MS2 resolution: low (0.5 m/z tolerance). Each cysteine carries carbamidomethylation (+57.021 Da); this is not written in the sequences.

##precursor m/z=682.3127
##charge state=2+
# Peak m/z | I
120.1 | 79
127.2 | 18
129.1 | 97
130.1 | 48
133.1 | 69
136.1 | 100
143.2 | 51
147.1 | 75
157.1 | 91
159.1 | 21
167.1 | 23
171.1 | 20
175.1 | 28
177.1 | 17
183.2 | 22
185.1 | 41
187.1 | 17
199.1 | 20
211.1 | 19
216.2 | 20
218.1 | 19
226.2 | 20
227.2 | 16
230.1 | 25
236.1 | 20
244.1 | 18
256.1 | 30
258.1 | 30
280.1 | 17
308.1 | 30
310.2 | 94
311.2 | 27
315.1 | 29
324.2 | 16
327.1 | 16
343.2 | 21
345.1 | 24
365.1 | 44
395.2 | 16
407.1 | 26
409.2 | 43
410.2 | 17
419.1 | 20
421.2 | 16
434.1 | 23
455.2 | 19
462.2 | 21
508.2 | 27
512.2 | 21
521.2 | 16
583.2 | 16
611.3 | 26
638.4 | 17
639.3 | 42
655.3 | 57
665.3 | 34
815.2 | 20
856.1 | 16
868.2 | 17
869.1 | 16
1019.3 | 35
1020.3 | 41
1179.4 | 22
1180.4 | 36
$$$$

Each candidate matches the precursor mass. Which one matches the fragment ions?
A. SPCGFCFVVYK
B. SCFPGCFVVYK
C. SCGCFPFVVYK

A, SPCGFCFVVYK.

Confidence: 0.99
Interpreted peaks: {"136.1": "imm Y", "129.1": "y1-H2O", "310.2": "y2", "157.1": "a2", "120.1": "imm F", "147.1": "y1", "655.3": "y5", "409.2": "y3", "639.3": "y10 2+", "185.1": "b2", "1019.3": "y8", "508.2": "y4", "345.1": "b3", "167.1": "b2-H2O", "1179.4": "y9", "815.2": "y6", "327.1": "b3-H2O", "856.1": "b7"}